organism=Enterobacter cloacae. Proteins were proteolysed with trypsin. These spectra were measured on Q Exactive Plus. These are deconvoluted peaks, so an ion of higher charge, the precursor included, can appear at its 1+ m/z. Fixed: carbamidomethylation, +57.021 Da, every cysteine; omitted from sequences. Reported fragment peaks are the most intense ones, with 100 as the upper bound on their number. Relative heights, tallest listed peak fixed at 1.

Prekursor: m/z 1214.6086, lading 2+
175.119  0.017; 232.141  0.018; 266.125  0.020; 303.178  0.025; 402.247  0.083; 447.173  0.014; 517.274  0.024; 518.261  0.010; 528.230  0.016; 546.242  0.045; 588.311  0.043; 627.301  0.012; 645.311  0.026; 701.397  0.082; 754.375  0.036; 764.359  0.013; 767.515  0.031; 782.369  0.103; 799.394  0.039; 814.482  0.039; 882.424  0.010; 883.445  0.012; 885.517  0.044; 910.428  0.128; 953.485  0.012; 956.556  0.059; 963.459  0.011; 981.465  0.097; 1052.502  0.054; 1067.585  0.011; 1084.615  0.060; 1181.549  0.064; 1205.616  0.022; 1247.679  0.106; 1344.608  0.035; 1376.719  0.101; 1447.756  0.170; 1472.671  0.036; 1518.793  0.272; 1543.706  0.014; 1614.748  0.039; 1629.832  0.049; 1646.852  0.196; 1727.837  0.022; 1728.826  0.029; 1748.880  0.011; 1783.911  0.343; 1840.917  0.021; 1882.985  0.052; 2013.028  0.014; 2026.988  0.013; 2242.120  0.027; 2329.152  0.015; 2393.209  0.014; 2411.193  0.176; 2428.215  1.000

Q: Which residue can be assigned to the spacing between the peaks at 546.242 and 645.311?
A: Gap of 99.069 observed, consistent with residue mass 99.068 for valine (V).

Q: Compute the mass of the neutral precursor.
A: (m/z − 1.00728) × 2 = 2427.203 Da.

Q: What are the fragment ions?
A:
  175.119 y1
  232.141 y2
  303.178 y3
  402.247 y4
  517.274 y5
  588.311 y6
  701.397 y7
  814.482 y8
  885.517 y9
  956.556 y10
  1084.615 y11
  1247.679 y12
  1376.719 y13
  1447.756 y14
  1518.793 y15
  1646.852 y16
  1783.911 y17
  1882.985 y18
  2242.120 y21
  2329.152 y22
  546.242 b5
  645.311 b6
  782.369 b7
  910.428 b8
  981.465 b9
  1052.502 b10
  1181.549 b11
  1344.608 b12
  1472.671 b13
  1543.706 b14
  1614.748 b15
  1727.837 b16
  1840.917 b17
  2026.988 b19
  1067.585 y11-NH3
  1629.832 y16-NH3
  528.230 b5-H2O
  627.301 b6-H2O
  764.359 b7-H2O
  963.459 b9-H2O
  754.375 a7
  1205.616 prec-H2O++
  2428.215 prec
  266.125 HQ internal
  447.173 STEE internal
  1728.826 b16 13C

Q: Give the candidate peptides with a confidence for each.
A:
1. VSTEEVHQAAEYQAAILADVAGR - 99%

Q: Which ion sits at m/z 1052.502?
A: Ion b10 is the peak at m/z 1052.502: the first 10 residues (VSTEEVHQAA), charge 1+.

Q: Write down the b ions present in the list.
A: b5, b6, b7, b8, b9, b10, b11, b12, b13, b14, b15, b16, b17 and b19.

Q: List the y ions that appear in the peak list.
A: y1, y2, y3, y4, y5, y6, y7, y8, y9, y10, y11, y12, y13, y14, y15, y16, y17, y18, y21 and y22.

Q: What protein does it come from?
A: Putative 4-hydroxy-4-methyl-2-oxoglutarate aldolase (HWQ14_06315, A0A7H8UD24), residues 16 to 38.